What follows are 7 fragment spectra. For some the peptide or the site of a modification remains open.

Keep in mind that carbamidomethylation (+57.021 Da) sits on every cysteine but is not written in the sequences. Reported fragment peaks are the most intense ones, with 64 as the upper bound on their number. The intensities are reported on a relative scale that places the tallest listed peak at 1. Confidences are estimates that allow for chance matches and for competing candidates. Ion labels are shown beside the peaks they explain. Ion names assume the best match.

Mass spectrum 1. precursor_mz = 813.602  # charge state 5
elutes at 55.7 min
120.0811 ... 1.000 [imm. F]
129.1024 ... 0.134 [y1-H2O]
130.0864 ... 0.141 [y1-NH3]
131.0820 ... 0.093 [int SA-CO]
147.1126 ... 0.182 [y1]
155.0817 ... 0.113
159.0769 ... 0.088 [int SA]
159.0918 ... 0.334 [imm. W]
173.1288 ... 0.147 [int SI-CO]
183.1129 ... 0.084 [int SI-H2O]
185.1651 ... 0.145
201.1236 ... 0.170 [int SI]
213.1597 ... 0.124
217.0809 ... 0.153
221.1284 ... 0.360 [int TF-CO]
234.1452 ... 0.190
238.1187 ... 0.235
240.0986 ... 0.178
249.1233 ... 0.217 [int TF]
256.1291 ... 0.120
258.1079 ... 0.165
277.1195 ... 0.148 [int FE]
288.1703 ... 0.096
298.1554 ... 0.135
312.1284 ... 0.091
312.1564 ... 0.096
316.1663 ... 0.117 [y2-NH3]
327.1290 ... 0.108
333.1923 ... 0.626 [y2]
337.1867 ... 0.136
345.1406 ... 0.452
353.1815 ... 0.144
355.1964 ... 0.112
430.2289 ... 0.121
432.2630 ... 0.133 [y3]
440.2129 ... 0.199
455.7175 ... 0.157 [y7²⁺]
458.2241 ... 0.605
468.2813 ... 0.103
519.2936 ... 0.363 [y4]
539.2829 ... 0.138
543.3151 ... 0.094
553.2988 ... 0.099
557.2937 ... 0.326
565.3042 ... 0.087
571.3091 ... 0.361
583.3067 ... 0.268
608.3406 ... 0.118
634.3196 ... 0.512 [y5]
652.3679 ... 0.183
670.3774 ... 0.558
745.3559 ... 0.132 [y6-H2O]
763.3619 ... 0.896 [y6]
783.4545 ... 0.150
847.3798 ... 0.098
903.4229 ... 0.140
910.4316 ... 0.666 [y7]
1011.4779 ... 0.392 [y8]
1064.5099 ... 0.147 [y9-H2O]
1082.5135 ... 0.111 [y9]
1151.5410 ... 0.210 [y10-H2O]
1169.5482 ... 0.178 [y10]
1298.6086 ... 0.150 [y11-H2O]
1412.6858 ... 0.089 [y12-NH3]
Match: [+43.0058]-QGHQDQSIRIQRMLPRN[+0.9840]CQMLLFSATFEDSVWK (prob. 0.25); else [+43.0058]-QGHQDQ[+0.9840]SIRIQRMLPRNCQMLLFSATFEDSVWK (prob. 0.15); else [+43.0058]-QGHQDQSIRIQRMLPRNCQ[+0.9840]MLLFSATFEDSVWK (prob. 0.15); else [+43.0058]-QGHQ[+0.9840]DQSIRIQRMLPRNCQMLLFSATFEDSVWK (prob. 0.10)

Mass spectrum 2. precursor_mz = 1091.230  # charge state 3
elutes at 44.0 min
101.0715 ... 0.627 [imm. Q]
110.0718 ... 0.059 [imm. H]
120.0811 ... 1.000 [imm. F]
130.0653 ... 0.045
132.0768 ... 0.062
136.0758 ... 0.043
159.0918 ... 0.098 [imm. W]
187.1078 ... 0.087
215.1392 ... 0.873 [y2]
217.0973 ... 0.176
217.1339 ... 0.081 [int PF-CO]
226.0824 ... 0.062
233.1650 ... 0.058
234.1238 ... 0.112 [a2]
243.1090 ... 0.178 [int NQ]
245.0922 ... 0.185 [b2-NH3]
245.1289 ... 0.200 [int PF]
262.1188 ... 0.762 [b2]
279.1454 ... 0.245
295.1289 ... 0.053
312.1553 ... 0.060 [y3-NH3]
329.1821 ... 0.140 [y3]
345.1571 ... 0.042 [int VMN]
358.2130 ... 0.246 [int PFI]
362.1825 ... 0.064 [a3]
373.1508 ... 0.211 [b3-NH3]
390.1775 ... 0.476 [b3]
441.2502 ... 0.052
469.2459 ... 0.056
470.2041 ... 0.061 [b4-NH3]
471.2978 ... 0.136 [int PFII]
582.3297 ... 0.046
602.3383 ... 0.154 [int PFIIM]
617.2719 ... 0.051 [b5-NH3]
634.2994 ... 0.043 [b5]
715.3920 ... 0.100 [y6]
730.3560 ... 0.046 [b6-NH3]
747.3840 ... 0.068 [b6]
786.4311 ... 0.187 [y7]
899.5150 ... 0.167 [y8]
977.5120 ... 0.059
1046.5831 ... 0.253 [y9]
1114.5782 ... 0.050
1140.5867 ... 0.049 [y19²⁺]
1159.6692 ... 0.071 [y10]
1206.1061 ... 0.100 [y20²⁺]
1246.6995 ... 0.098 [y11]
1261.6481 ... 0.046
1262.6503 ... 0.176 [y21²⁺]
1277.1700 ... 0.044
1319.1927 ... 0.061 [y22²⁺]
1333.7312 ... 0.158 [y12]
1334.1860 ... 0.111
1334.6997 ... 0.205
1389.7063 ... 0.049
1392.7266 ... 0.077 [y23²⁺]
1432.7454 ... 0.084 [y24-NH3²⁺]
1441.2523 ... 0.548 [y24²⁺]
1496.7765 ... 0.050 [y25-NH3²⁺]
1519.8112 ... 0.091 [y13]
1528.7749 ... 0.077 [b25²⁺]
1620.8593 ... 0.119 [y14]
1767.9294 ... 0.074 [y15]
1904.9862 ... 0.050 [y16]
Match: FNQPFIIMIFDHFTWSSLFLARVMNPV picked at isotope +1 (prob. 0.90)

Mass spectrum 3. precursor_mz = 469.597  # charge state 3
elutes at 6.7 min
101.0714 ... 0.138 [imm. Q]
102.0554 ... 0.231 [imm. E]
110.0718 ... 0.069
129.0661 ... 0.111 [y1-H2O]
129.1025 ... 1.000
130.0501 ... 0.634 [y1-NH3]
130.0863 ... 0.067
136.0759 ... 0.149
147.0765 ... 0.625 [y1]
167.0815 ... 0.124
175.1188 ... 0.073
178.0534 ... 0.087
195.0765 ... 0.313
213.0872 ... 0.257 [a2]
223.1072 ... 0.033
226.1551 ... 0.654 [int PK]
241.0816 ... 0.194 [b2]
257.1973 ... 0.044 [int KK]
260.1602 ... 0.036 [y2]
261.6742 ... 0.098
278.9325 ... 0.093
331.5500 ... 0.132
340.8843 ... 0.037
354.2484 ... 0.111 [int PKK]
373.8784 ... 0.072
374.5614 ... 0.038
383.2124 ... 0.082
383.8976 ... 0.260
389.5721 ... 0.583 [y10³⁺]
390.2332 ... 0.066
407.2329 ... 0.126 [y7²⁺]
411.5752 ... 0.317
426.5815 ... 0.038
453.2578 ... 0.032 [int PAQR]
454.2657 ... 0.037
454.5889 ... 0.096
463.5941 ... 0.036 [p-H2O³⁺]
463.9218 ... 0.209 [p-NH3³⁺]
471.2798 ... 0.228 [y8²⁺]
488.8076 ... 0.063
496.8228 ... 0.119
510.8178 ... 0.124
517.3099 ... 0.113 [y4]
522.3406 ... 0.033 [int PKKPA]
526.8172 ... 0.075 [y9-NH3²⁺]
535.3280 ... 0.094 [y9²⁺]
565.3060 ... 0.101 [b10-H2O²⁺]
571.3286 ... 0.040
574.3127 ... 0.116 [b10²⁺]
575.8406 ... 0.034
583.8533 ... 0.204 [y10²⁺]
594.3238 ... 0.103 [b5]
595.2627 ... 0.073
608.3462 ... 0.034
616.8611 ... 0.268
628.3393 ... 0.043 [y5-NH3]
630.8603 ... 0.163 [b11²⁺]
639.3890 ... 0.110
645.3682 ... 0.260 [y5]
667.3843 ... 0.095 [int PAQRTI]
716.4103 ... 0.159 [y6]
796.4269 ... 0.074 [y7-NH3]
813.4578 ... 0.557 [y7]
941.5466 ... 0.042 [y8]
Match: [-17.0265]-QEPKKPAQRTIQ (prob. 0.99)

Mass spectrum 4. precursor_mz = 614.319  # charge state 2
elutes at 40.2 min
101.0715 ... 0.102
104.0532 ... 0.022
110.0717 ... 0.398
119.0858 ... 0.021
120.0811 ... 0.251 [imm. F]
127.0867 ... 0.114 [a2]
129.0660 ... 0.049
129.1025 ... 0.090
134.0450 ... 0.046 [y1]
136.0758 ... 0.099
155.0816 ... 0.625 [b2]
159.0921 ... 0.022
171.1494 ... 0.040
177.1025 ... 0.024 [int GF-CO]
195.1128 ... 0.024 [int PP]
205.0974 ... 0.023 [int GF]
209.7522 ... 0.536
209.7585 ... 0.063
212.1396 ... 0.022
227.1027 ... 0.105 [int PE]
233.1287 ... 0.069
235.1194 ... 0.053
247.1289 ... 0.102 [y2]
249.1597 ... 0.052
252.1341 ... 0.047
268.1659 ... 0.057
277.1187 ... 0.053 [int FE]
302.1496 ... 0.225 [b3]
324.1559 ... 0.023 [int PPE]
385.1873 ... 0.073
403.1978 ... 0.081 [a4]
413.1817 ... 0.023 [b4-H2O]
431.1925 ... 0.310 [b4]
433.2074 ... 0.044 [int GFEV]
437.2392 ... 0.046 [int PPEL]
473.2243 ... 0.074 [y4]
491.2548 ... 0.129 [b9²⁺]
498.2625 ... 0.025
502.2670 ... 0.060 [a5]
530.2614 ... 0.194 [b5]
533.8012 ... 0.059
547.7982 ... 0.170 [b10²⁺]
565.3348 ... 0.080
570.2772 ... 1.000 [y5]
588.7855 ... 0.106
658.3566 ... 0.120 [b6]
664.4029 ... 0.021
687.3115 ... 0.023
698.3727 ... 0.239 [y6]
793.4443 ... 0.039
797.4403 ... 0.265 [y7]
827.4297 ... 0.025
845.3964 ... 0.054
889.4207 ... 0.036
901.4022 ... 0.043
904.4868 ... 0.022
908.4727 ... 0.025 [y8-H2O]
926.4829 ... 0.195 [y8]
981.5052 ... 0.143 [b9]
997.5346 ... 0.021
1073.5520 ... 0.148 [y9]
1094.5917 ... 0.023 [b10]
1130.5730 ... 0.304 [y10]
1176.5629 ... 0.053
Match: PGFEVKPPELD (prob. 0.99)

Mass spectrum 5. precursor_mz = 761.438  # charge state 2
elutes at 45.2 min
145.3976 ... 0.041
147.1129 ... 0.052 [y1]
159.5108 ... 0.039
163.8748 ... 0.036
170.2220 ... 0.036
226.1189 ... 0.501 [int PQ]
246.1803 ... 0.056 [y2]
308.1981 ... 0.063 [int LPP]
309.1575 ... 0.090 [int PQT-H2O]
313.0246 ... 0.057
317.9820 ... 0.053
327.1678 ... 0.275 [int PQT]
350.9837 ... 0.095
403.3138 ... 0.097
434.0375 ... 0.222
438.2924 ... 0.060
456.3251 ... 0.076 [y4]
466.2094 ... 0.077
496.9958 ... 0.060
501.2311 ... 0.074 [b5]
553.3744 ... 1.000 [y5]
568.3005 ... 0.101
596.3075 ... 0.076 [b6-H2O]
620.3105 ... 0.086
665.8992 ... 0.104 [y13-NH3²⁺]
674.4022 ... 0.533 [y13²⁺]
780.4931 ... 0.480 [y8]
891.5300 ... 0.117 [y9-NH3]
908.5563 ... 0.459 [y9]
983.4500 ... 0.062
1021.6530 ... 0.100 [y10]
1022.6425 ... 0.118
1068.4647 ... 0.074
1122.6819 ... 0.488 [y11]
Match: SSPQTIQGGLPPLVK (prob. 0.99)

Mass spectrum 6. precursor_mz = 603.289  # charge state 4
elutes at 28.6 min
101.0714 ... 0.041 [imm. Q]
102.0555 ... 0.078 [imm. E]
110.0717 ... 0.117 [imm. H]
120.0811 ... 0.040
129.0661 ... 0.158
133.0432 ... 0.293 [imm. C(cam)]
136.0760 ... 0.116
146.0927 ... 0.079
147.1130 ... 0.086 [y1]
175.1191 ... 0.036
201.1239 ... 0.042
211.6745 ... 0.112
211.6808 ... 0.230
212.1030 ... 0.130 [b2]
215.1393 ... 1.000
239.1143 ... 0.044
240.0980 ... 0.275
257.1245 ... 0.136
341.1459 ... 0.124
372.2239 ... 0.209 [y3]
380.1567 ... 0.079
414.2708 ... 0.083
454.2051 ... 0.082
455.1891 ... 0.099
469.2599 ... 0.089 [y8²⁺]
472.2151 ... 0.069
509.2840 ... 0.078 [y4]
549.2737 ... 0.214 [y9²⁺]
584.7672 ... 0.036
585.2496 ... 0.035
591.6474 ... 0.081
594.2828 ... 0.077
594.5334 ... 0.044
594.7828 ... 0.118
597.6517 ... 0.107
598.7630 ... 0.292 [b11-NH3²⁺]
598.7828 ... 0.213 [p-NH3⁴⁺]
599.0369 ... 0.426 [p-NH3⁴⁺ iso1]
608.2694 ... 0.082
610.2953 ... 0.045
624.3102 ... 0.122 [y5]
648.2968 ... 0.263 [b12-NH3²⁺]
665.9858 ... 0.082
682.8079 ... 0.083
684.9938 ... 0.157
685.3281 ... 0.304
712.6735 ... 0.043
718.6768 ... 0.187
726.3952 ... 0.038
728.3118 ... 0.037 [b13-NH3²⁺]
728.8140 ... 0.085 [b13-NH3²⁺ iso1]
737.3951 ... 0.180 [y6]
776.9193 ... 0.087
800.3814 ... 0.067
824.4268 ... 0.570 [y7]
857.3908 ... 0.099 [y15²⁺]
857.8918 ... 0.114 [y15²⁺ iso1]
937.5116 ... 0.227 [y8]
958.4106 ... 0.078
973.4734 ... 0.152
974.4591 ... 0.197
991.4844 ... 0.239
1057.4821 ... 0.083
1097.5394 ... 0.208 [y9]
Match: NPMKPKDGSEEVCLSIDHPQK picked at isotope +1 (prob. 0.50); else N[+0.9840]PMKPKDGSEEVCLSIDHPQK (prob. 0.40)

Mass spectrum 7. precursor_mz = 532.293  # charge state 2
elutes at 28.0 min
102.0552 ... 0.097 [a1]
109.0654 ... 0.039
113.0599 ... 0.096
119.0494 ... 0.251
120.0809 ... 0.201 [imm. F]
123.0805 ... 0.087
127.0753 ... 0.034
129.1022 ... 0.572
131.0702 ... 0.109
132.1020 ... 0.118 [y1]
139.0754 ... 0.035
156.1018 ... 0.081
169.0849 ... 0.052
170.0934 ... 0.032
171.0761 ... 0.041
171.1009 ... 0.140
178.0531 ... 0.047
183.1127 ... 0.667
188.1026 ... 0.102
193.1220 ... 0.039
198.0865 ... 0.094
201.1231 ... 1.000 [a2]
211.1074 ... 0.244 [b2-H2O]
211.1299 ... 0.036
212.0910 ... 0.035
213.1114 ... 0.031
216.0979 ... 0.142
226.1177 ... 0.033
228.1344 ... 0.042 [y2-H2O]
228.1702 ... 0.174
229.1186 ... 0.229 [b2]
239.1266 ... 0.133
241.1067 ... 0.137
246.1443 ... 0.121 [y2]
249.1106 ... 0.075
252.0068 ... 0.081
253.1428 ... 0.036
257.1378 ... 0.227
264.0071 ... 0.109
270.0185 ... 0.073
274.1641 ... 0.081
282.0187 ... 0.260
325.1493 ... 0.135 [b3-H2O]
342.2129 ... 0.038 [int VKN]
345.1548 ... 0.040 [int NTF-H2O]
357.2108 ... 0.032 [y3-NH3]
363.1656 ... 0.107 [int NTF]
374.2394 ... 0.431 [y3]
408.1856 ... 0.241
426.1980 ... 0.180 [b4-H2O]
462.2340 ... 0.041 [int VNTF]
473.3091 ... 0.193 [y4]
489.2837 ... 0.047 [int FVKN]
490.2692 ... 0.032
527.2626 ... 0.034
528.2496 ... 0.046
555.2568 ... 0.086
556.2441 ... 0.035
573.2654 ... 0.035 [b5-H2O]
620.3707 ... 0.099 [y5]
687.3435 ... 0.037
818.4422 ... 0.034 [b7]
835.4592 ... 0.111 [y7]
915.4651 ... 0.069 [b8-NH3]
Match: EVNTFVKNL (prob. 0.99)

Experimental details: Sample species: Homo sapiens. Peptides were fragmented with HCD.